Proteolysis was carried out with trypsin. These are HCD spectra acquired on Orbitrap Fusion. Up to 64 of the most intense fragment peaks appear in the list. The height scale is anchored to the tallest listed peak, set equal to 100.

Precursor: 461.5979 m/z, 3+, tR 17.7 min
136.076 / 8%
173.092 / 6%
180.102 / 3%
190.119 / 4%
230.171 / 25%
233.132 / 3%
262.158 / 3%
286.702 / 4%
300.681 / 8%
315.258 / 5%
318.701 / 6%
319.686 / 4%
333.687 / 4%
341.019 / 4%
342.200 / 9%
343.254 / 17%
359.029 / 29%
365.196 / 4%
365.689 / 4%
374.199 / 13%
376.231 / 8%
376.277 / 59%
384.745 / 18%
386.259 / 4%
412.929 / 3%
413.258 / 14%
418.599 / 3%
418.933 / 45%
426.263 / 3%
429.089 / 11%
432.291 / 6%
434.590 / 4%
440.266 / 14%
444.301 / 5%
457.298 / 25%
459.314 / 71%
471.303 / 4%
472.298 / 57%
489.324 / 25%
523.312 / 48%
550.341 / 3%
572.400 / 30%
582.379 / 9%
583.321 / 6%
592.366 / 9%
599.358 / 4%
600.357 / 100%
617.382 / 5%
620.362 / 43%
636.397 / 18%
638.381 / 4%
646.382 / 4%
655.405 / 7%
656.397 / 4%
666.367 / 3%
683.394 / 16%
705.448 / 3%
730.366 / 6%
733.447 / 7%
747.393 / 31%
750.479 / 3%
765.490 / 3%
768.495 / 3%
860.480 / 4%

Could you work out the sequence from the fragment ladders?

The 3+ precursor ion, m/z 461.5979, has neutral mass 1381.772 Da.

The y ladder begins at 19.018 (water plus a proton) and is read from the C-terminus:
y1 376.277: +357.259 = K(+229.16)
y2 523.312: +147.035 = M(+15.99)
y3 636.397: +113.085 = L/I
Beyond the last y ion, up to the whole peptide (MH+): 746.38 = residues left unassigned

b series, read from the N-terminus, beginning at a proton (1.007):
b1 343.254: +342.247 = L/I with the terminal +229.16
b2 472.298: +129.044 = E
b3 600.357: +128.059 = Q
b4 747.393: +147.036 = M(+15.99)
b5 860.480: +113.087 = L/I
The last b ion falls 504.29 short of MH+ minus water, which corresponds to a gap consistent with K(+229.16) + M(+15.99)

Result: [TMT6plex]-LEQM[Oxidation]LM[Oxidation]K[TMT6plex], 1381.771 Da (calculated). The mass differences alone cannot distinguish L from I.

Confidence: secure
Annotation:
  230.171 whole tag
  262.158 y2²⁺
  286.702 y3-CH4SO²⁺
  315.258 a1
  318.701 y3²⁺
  343.254 b1
  376.277 y1
  440.266 prec-CH4SO³⁺
  444.301 a2
  459.314 y2-CH4SO
  472.298 b2
  523.312 y2
  572.400 y3-CH4SO
  600.357 b3
  636.397 y3
  683.394 b4-CH4SO
  730.366 b4-NH3
  747.393 b4
  860.480 b5